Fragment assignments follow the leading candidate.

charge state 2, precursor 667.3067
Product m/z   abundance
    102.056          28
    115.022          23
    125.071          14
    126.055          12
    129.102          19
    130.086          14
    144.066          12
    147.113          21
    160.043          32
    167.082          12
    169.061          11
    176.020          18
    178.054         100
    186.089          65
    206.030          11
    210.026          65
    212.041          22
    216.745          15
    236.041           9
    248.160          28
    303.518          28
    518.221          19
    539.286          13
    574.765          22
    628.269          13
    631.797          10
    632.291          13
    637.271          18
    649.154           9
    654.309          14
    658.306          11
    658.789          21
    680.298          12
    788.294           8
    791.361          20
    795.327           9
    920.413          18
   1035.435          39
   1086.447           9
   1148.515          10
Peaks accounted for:
147.113 → y1 +K
248.160 → y2 +T
539.286 → y4 +YQ
654.309 → y5 +D
791.361 → y6 +H
920.413 → y7 +E
1035.435 → y8 +D
518.221 → y8(2+)
1148.515 → y9 +I
574.765 → y9(2+)
186.089 → b2 +AN
680.298 → b6
795.327 → b7 +D
1086.447 → b9 +YQ
129.102 → y1-18
130.086 → y1-17
169.061 → b2-17
658.306 → precursor-18(2+)
658.789 → precursor-17(2+)
102.056 → imm E
Putative peptide: ANIDEHDYQTK (0.99)
Modifications: none
Molecular formula: C56H84N16O22
Monoisotopic mass: 1332.5946 Da
Bonds covered: 8 of 10
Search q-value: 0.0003
Observed mass: 1332.599 Da
Residues whose order the peaks leave open: A1-N2, Y8-Q9

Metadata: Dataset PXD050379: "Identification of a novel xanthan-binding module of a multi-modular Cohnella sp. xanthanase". The analysed material came from Cohnella sp. Sample conditions: strain: 56 VKM B-36720; genome: JAZDQE000000000; material: culture supernatant (secretome); extract: in-gel tryptic digest. The digestion used trypsin. These are HCD spectra acquired on Q Exactive HF.